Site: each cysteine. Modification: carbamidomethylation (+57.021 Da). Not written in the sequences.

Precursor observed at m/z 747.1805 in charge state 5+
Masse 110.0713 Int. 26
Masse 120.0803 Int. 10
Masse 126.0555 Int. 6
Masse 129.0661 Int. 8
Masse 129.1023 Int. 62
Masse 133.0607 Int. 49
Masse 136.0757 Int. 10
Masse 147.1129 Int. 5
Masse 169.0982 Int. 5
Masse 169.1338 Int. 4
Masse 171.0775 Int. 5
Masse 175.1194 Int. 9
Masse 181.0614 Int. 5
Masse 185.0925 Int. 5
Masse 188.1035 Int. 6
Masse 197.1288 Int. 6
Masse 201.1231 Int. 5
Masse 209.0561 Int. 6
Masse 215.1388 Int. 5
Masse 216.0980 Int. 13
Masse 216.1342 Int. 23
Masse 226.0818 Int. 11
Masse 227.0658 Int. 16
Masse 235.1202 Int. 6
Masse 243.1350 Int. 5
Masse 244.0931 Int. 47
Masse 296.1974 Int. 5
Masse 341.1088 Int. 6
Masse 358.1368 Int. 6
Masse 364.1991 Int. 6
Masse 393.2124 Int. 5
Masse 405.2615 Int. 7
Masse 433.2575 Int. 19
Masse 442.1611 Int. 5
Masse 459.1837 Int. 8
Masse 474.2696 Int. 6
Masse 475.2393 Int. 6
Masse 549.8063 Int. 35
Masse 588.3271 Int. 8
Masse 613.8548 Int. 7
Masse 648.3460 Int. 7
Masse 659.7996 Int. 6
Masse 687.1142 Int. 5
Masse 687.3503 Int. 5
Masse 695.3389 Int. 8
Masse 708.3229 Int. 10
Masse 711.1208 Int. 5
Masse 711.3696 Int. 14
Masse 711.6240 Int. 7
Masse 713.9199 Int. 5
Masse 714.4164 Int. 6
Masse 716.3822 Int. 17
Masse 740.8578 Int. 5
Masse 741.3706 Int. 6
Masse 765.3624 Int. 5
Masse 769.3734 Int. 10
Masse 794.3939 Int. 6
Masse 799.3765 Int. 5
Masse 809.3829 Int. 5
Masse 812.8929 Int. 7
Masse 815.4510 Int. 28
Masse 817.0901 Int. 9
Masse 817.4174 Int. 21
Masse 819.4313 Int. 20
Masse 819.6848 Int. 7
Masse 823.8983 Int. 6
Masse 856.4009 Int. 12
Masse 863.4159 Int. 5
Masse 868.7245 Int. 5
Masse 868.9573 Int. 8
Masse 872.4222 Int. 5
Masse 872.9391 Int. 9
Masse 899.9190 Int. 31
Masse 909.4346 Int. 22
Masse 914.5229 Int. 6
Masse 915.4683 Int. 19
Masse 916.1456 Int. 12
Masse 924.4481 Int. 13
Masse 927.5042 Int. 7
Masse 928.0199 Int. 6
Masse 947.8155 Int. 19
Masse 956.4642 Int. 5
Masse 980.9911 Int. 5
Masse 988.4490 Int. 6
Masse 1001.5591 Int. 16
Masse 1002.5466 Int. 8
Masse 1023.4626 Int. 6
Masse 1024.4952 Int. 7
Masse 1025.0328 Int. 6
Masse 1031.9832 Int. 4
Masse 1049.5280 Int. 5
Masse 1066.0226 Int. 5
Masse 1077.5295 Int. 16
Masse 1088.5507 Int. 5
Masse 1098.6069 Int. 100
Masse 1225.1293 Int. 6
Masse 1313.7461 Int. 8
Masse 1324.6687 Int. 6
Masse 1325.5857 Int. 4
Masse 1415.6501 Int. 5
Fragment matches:
175.12	y1 +R
475.24	y3 +NW
588.33	y4 +L
716.38	y5 +Q
815.45	y6 +V
914.52	y7 +V
1001.56	y8 +S
1098.61	y9 +P
549.81	y9²⁺
613.85	y10²⁺ +K
1313.75	y11 +S
713.92	y12²⁺ +I
927.50	y17²⁺
1225.13	y23²⁺
817.09	y23³⁺
915.47	y26³⁺ +PPT
947.82	y27³⁺ +P
244.09	b2 +DQ
358.14	b3 +N
459.18	b4 +T
769.37	b23³⁺
226.08	b2-H2O
227.07	b2-NH3
341.11	b3-NH3
442.16	b4-NH3
988.45	b20-NH3²⁺
216.10	a2
169.13	PV-CO internal
185.09	PS internal
197.13	PV internal
201.12	IS internal
216.13	SK internal
235.12	HP internal
296.20	PVV internal
393.21	PPPT internal
433.26	PVVH internal
110.07	immonium H
714.42	y12²⁺ 13C
817.42	y23³⁺ 13C
Proposed peptides:
#1 DQNTPVVHPPPTPGSCGHGGVVN[Deamidated]ISKPSVVQLNWR	0.85
Modifications: deamidation on N23
Monoisotopic mass: 3730.8638 Da
Share of listed intensity explained: 50%
Bond coverage: 18 of 34
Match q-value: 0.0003
Protein's organism: Homo sapiens
Residues whose order the peaks leave open: D1-Q2, P5-H8, P10-T12, P13-H18, G19-N23, N33-W34

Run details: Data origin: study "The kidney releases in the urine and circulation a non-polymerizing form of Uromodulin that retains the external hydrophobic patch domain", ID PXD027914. The origin of the sample is Homo sapiens. The sample was digested using trypsin. Peptides were fragmented with HCD.